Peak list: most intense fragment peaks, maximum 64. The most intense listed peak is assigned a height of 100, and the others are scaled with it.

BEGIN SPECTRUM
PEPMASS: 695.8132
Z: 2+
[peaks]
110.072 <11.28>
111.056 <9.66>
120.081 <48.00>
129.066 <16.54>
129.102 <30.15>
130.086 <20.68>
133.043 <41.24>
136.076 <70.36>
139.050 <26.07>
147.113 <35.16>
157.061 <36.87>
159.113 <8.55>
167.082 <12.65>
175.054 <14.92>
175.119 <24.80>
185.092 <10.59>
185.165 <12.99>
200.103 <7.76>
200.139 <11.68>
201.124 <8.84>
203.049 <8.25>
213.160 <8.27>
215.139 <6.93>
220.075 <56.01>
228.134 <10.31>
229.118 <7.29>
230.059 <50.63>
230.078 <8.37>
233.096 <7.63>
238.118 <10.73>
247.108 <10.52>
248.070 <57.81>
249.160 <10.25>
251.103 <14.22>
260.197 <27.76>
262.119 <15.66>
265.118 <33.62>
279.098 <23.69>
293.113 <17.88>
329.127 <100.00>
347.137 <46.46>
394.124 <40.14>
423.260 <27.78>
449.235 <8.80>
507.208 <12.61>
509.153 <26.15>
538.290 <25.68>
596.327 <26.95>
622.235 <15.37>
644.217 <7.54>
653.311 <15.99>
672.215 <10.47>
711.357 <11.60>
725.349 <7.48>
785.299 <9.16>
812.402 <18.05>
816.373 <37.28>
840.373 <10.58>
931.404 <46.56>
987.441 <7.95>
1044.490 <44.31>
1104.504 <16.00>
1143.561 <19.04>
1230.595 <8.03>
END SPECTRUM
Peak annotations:
* 147.113 = y1
* 260.197 = y2
* 423.260 = y3
* 538.290 = y4
* 653.311 = y5
* 816.373 = y6
* 931.404 = y7
* 1044.490 = y8
* 1143.561 = y9
* 1230.595 = y10
* 248.070 = b2
* 347.137 = b3
* 129.102 = y1-18
* 130.086 = y1-17
* 230.059 = b2-18
* 329.127 = b3-18
* 133.043 = a1
* 220.075 = a2
* 185.165 = internal-VL-28
* 201.124 = internal-LD-28
* 213.160 = internal-VL
* 229.118 = internal-LD
* 251.103 = internal-DY-28
* 279.098 = internal-DY
* 394.124 = internal-DYD
* 507.208 = internal-LDYD
* 509.153 = internal-DYDD
* 136.076 = immonium Y
Proposed peptide: C[Carbamidomethyl]SVLDYDDYLK, probability 0.99
Monoisotopic mass: 1389.6122 Da | Mass error: -0.3 ppm | Bond coverage: 10 of 10 | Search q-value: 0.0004 | Precursor neutral mass: 1389.612 Da

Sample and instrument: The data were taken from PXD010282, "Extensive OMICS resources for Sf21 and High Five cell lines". Species in the dataset: Spodoptera frugiperda and Trichoplusia ni. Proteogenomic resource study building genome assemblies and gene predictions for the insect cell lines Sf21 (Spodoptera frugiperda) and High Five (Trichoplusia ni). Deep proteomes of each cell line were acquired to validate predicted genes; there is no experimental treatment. Sample conditions: strain: Sf21; material: cells; extract: tryptic peptides, high pH reversed-phase prefractionated; method: MaxQuant Andromeda peak list, HCD FTMS. Cleavage enzyme: trypsin. Fragments with a clear isotope pattern were recalculated as singly charged ions.